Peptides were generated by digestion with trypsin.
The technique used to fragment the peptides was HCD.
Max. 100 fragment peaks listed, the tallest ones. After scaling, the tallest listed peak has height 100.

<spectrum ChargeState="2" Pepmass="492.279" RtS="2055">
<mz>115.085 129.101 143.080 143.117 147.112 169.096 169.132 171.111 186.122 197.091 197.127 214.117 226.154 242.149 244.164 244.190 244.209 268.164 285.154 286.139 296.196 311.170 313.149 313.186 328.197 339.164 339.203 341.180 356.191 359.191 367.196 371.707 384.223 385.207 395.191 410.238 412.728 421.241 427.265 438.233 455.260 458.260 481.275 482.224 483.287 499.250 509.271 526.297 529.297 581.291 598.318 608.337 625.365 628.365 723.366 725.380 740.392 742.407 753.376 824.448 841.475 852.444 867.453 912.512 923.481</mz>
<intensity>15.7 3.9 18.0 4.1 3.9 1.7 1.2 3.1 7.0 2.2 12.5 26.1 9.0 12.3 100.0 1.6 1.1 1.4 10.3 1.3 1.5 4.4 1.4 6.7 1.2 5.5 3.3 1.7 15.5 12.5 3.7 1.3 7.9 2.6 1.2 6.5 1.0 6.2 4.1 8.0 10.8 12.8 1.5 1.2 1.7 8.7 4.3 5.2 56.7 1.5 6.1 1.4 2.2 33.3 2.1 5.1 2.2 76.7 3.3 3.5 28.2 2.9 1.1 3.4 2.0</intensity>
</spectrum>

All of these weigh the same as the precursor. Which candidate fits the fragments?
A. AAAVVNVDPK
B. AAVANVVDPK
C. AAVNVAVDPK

C, AAVNVAVDPK. Matches among the b and y ions: 13 for A, 15 for B and 18 for C.

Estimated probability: 99%
Assigned peaks: 115.085 -> a2 | 129.101 -> y1-18 | 143.080 -> b2 | 143.117 -> internal AV-28 | 147.112 -> y1 | 171.111 -> internal AV | 186.122 -> internal VN-28 | 214.117 -> internal VN | 226.154 -> y2-18 | 242.149 -> b3 | 244.164 -> y2 | 285.154 -> internal AVN | 286.139 -> internal AVD | 313.186 -> internal VNV | 328.197 -> a4 | 339.164 -> b4-17 | 341.180 -> y3-18 | 356.191 -> b4 | 359.191 -> y3 | 371.707 -> y7(2+) | 384.223 -> internal AVNV | 385.207 -> internal VAVD | 412.728 -> y8-17(2+) | 421.241 -> y8(2+) | 427.265 -> a5 | 438.233 -> b5-17 | 455.260 -> b5 | 458.260 -> y4 | 509.271 -> b6-17 | 526.297 -> b6 | 529.297 -> y5 | 608.337 -> b7-17 | 625.365 -> b7 | 628.365 -> y6 | 723.366 -> b8-17 | 725.380 -> y7-17 | 740.392 -> b8 | 742.407 -> y7 | 824.448 -> y8-17 | 841.475 -> y8 | 912.512 -> y9